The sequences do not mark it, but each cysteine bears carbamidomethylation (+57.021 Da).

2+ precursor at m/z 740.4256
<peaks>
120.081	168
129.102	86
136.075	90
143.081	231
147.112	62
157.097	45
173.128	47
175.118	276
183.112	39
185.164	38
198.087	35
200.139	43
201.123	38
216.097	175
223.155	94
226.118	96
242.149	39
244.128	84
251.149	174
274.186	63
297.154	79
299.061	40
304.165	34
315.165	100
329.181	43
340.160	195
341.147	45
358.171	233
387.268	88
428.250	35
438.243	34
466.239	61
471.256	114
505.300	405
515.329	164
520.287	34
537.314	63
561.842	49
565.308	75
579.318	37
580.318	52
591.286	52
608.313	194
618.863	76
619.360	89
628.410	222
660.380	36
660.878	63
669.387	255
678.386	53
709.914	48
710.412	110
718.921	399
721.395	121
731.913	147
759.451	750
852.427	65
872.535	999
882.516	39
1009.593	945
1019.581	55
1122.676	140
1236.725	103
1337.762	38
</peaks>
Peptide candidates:
1. [Carbamyl]-VTNLHLMLQLVR (confidence 99%)
Chemical formula: C65H114N20O17S
Monoisotopic mass: 1478.8392 Da
Mass error: -1.7 ppm
From protein: General vesicular transport factor p115 (USO1, O60763)
Residues: 277-288
Neutral mass: 1478.837 Da
Order not shown by the fragments: none
Fragment matches: y1 at 175.118; y2 at 274.186; y3 at 387.268; y4 at 515.329; y5 at 628.410; y6 at 759.451; y7 at 872.535; y8 at 1009.593; y8++ at 505.300; y9 at 1122.676; y9++ at 561.842; y10 at 1236.725; y10++ at 618.863; y11 at 1337.762; y11++ at 669.387; b1 at 143.081; b2 at 244.128; b3 at 358.171; b4 at 471.256; b5 at 608.313; b6 at 721.395; y11-H2O++ at 660.380; y11-NH3++ at 660.878; b2-H2O at 226.118; b3-H2O at 340.160; b3-NH3 at 341.147; b5-NH3 at 591.286; a5 at 580.318; precursor-NH3++ at 731.913; internal TN-H2O at 198.087; internal TN at 216.097; internal LH-CO at 223.155; internal LQ at 242.149; internal LH at 251.149; internal TNL at 329.181; internal TNLH at 466.239; y10++ iso1 at 619.360

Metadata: Sample origin: Homo sapiens. Experimental condition: run type: fraction series; strain: HEK293; material: cells; dose: 1 mg peptide; fraction: 06. Proteins were digested with trypsin. Fragmentation method: HCD.